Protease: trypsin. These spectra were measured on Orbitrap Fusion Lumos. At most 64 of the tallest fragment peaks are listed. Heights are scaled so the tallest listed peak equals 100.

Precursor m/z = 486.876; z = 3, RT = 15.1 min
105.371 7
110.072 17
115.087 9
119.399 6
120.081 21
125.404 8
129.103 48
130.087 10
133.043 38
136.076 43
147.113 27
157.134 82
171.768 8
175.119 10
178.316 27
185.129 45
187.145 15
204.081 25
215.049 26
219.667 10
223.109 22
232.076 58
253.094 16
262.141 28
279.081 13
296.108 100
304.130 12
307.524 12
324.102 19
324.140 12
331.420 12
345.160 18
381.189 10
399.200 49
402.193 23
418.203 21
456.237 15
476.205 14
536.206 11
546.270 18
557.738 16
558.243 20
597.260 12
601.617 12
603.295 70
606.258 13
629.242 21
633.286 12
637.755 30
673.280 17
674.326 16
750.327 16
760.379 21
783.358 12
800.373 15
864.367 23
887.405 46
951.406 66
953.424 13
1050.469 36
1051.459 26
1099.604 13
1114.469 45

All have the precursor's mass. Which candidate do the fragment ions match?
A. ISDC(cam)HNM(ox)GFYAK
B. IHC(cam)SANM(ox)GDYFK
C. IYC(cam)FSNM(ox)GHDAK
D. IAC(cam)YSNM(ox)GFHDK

Chosen: D (IAC(cam)YSNM(ox)GFHDK). Matched ions (b and y): 2 for A, 2 for B, 2 for C and 14 for D.

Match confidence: 99%
Labelled peaks: 110.072 imm H; 120.081 imm F; 129.103 y1-H2O+; 130.087 y1-NH3+; 133.043 imm C(cam); 136.076 imm Y; 147.113 y1+; 157.134 a2+; 185.129 b2+; 204.081 internal-AC(cam)-CO; 232.076 internal-AC(cam); 253.094 internal-HD; 262.141 y2+; 296.108 internal-C(cam)Y-CO; 324.102 internal-C(cam)Y; 345.160 b3+; 381.189 y3-H2O+; 399.200 y3+; 476.205 y8++; 546.270 y4+; 557.738 y9++; 558.243 y9++ M+1; 603.295 y5+; 629.242 y10-NH3++; 637.755 y10++; 750.327 y6+; 800.373 y7-CH4SO+; 864.367 y7+; 887.405 y8-CH4SO+; 951.406 y8+; 1050.469 y9-CH4SO+; 1114.469 y9+